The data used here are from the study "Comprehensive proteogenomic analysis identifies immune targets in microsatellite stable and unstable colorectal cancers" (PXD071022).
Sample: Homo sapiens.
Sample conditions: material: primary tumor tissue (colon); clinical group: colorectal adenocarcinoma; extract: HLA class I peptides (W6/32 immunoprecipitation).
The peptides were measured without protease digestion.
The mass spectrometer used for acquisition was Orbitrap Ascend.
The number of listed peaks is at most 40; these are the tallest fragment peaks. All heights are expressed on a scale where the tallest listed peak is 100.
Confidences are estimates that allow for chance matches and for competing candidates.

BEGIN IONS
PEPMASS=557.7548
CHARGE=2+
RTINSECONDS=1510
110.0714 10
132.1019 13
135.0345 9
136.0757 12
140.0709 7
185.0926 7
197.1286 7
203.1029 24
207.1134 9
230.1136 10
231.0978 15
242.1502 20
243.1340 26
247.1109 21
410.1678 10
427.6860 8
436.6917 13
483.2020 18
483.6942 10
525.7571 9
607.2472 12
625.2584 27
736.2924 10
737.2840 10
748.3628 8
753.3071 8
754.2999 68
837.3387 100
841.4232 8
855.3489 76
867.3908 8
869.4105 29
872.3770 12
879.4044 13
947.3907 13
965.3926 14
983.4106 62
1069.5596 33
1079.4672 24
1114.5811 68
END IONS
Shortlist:
1. TEEHQETQL	high, 99%
Mods: none | Chemical formula: C45H71N13O20 | Mass error: +1.1 ppm | Share of listed intensity explained: 61% | Bonds covered: 5 of 8 | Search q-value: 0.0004 | From protein: CMP-N-acetylneuraminate-poly-alpha-2,8-sialyltransferase (ST8SIA4, Q92187)
Interpreted peaks: 110.0714 immonium H | 132.1019 y1 | 203.1029 a2 | 230.1136 internal-TQ | 231.0978 b2 | 242.1502 y2-H2O | 243.1340 y2-NH3 | 483.2020 b8-H2O++ | 483.6942 b8-NH3++ | 607.2472 b5-H2O | 625.2584 b5 | 736.2924 b6-H2O | 754.2999 b6 | 837.3387 b7-H2O | 855.3489 b7 | 867.3908 y7-NH3 | 965.3926 b8-H2O | 983.4106 b8